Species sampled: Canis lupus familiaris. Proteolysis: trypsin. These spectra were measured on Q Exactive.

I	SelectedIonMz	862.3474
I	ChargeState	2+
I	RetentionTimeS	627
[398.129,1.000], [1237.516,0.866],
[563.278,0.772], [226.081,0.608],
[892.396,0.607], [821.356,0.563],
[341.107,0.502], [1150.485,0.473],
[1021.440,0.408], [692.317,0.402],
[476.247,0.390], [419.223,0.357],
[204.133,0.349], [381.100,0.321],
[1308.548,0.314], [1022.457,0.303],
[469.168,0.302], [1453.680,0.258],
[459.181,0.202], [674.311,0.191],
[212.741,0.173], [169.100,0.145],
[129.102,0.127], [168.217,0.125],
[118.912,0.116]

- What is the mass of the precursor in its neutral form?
  The value is 1722.680 Da, the product of (m/z − 1.00728) and 2.

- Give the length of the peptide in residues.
  17 residues long.

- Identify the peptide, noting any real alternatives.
  * ENDGASEEAEESGSQGK	confident

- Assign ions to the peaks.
  204.133 = y2 | 419.223 = y4 | 476.247 = y5 | 563.278 = y6 | 692.317 = y7 | 821.356 = y8 | 892.396 = y9 | 1021.440 = y10 | 1150.485 = y11 | 1237.516 = y12 | 1308.548 = y13 | 129.102 = y1-H2O | 674.311 = y7-H2O | 226.081 = b2-H2O | 341.107 = b3-H2O | 398.129 = b4-H2O | 469.168 = b5-H2O